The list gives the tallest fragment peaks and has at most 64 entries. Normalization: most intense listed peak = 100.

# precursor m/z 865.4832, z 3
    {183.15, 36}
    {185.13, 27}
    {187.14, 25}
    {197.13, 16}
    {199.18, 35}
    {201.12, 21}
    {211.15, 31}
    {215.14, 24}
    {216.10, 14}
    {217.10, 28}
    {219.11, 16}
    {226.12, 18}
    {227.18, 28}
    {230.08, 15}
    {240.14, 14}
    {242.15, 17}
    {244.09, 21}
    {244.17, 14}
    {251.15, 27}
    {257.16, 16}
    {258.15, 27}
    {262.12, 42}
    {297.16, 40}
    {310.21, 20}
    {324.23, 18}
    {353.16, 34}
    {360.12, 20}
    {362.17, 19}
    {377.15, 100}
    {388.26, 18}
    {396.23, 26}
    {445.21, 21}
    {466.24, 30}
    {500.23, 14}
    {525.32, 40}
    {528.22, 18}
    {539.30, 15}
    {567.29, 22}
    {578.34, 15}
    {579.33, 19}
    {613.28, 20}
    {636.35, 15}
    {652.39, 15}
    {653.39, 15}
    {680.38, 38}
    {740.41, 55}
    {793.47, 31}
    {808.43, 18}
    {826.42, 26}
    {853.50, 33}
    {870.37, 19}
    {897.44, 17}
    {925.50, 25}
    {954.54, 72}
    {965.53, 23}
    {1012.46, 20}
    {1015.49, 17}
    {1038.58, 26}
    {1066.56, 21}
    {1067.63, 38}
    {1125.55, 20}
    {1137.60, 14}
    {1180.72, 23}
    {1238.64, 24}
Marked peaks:
y3 388.26
y4 525.32
y5 653.39
y6 740.41
y7 853.50
y8 954.54
y9 1067.63
y10 1180.72
b2 262.12
b3 377.15
b8 870.37
y2-H2O 257.16
y2-NH3 258.15
y5-NH3 636.35
b3-NH3 360.12
b9-H2O^2+ 500.23
internal-GEG 244.09
internal-SQH 353.16
internal-LSQH 466.24
Shortlist:
- FNDLGEGHFKGLVLITLSQHLQK, 90%
PTMs: none
Chemical formula: C119H188N32O33
Theoretical neutral mass: 2593.4017 Da
Error: +10.1 ppm
Matched intensity: 39%
Bonds covered: 11 of 22
Protein: Albumin (ALB, Q6WDN9)
Position in protein: 35-57
Taxon: Cavia porcellus
Order not fixed by the main ion series: F1-N2, L4-H8, F9-V13, L21-K23

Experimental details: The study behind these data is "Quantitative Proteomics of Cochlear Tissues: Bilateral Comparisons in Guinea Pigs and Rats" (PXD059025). Organisms in this study: Rattus norvegicus and Cavia porcellus. Recorded for this sample: run type: fraction series; material: cochlea (whole tissue); health: healthy; extract: SDS-PAGE in-gel trypsin digest; fraction: gel slice 4. Proteolysis was carried out with trypsin. How were the spectra acquired? On Q Exactive, using HCD.